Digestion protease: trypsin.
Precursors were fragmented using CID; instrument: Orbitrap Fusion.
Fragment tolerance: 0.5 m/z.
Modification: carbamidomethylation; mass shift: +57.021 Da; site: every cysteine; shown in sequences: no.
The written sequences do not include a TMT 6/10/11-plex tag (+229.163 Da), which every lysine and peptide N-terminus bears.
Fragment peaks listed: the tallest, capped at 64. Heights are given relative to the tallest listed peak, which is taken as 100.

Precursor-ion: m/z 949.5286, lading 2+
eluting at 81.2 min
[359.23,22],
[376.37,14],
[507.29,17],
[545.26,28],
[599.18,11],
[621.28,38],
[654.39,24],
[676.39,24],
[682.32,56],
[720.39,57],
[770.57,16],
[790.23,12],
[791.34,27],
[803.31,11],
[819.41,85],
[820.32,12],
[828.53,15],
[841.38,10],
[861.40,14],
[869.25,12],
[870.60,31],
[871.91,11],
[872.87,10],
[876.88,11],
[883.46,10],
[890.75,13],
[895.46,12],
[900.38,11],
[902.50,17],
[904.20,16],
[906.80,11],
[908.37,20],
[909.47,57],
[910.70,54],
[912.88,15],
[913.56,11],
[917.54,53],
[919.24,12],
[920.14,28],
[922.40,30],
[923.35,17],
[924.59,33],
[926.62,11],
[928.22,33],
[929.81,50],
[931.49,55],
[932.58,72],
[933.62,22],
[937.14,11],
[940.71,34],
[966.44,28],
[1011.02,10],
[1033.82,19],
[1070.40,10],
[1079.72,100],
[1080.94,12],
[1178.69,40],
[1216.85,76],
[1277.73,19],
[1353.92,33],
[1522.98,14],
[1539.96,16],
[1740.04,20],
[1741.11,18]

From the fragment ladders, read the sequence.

Taking the precursor at m/z 949.5286 with its charge of 2+, we get a neutral mass of 1897.043 Da.

We read the y series from the C-terminus, starting from water plus a proton (19.018):
y1 376.37: +357.35 = K(+229.16)
y2 507.29: +130.92 = M
y3 621.28: +113.99 = N
y4 720.39: +99.11 = V
y6 932.58: +212.19 = possibly D + P, or L/I + V (order not shown)
y7 1079.72: +147.14 = F
y8 1216.85: +137.13 = H
y9 1353.92: +137.07 = H
y10 1539.96: +186.04 = W
Spacing between the final y ion and MH+: 358.09 = E with the terminal +229.16

With a proton (1.007) as the starting point, the b ladder from the N-terminus reads:
b1 359.23: +358.22 = E with the terminal +229.16
b2 545.26: +186.03 = W
b3 682.32: +137.06 = H
b5 966.44: +284.12 = possibly F + H, or H + M(+15.99), or Q + R (order not shown)
b7 1178.69: +212.25 = possibly D + P, or L/I + V (order not shown)
b8 1277.73: +99.04 = V
From the last b ion to the whole peptide (MH+, less water): 602.31 = an unresolved gap

So far the sequence reads EWHHF<gap 212.25>VNMK, with masses in place of the unread parts.

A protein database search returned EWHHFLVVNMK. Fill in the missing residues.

212.25 Da is LV, whose residues add up to 212.152.
Peptide mass: 1897.044 Da (calculated).

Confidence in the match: near certain, 99%
What each peak is: 376.37 is y1, 507.29 is y2, 621.28 is y3, 720.39 is y4, 932.58 is y6, 1079.72 is y7, 1216.85 is y8, 1353.92 is y9, 1539.96 is y10, 770.57 is y10++, 359.23 is b1, 545.26 is b2, 682.32 is b3, 966.44 is b5, 1178.69 is b7, 1277.73 is b8, 654.39 is a3, 791.34 is a4, 819.41 is y5 or b4, 1522.98 is b10 or y10-NH3, 940.71 is prec-H2O++, 933.62 is y6 isotope